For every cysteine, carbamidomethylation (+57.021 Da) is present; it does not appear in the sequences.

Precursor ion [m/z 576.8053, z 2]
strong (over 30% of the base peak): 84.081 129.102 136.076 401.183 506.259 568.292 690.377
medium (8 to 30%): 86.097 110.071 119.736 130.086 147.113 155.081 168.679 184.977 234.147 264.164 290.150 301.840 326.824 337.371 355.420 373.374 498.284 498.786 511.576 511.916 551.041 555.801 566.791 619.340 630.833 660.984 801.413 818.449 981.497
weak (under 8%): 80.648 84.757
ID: (carb)-KYQAIASNSK (99%)
Mods: carbamylation on the N-terminus | Calculated mass: 1151.5935 Da | Mass error: +2.2 ppm | Share of listed intensity explained: 61% | Cleavages seen: 7 of 9
Interpreted peaks: immonium K-NH3 = 84.081; immonium L/I = 86.097; y1-H2O = 129.102; y1-NH3 = 130.086; immonium Y = 136.076; y1 = 147.113; y2 = 234.147; y5 = 506.259; p-NH3^2 = 568.292; y6 = 619.340; y7 = 690.377; y8-NH3 = 801.413; y8 = 818.449; y9 = 981.497

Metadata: Sample origin: Homo sapiens. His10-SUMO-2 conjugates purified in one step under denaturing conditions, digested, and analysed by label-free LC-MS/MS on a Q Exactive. The sample: strain: U2OS; treatment: hydroxyurea; time: 2 h; extract: His10-SUMO-2 conjugate purification (denaturing). Cleavage enzyme: trypsin. Fragmentation type: HCD.